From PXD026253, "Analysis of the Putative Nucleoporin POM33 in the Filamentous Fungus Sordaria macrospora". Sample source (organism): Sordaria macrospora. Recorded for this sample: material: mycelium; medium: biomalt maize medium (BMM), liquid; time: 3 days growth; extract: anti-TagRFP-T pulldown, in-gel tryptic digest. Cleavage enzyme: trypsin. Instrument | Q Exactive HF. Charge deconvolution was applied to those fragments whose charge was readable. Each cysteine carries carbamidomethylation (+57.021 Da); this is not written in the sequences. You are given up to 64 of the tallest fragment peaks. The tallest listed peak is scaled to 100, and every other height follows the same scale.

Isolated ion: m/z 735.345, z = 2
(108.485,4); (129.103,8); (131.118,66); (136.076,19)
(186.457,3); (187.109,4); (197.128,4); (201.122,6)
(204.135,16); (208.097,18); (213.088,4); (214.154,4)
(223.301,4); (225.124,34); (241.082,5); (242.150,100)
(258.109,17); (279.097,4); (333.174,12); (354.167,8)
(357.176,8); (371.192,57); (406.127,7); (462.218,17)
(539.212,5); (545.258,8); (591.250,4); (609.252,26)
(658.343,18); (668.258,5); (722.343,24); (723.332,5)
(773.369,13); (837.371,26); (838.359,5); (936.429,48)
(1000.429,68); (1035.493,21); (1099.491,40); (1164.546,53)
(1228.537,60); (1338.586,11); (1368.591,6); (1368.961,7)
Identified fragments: y2 +GK = 204.14, y3 +E = 333.17, y4 +E = 462.22, y5 +M(+15.99) = 609.25, y6 +L = 722.34, y7 +D = 837.37, y8 +Y = 1000.43, y9 +V = 1099.49, y10 +E = 1228.54, b2 +LQ = 242.15, b3 +E = 371.19, y1-18 = 129.10, y2-17 = 187.11, y5-64 = 545.26, y5-18 = 591.25, y6-64 = 658.34, y7-64 = 773.37, y8-64 = 936.43, y9-64 = 1035.49, y10-64 = 1164.55, y11-18 = 1338.59, b2-17 = 225.12, b3-17 = 354.17, a2 = 214.15, int(QE) = 258.11, int(YD) = 279.10, int(QEV) = 357.18, int(M(+15.99)EE) = 406.13, immonium Y = 136.08
Hits: {"LQEVYDLM(+15.99)EEGK": "confident, 99%"}
Modifications: oxidation on M8
Theoretical neutral mass: 1468.6756 Da
Explained intensity: 83%
Backbone bonds with an ion: 9 of 11
From protein: alcohol dehydrogenase (SMACR_02442, A0A8S8ZTK0)
Protein positions: 331-342
Species: Sordaria macrospora
Precursor neutral mass: 1468.675 Da